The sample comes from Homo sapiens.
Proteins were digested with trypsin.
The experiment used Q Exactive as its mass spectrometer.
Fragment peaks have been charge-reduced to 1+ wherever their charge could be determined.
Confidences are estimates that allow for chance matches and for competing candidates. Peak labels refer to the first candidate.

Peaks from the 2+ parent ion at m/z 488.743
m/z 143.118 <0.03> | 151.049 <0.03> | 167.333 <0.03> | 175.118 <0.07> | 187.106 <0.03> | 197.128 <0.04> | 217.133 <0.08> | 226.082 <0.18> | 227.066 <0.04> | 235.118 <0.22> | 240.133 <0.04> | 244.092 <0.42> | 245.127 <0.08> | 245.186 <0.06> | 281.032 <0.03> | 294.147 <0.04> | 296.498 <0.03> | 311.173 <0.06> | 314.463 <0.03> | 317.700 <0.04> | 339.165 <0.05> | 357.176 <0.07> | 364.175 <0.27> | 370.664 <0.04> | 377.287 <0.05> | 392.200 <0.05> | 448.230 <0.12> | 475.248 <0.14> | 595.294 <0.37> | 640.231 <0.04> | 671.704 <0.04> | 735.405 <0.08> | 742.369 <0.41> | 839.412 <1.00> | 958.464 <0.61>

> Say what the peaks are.
175.118 is y1 | 235.118 is b2 | 245.127 is y2-17 | 364.175 is b3-18 | 448.230 is y3 | 595.294 is y4 | 742.369 is y5 | 839.412 is y6

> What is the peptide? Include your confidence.
HPFFWSR
Conf.: 0.99

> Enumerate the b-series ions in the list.
b2.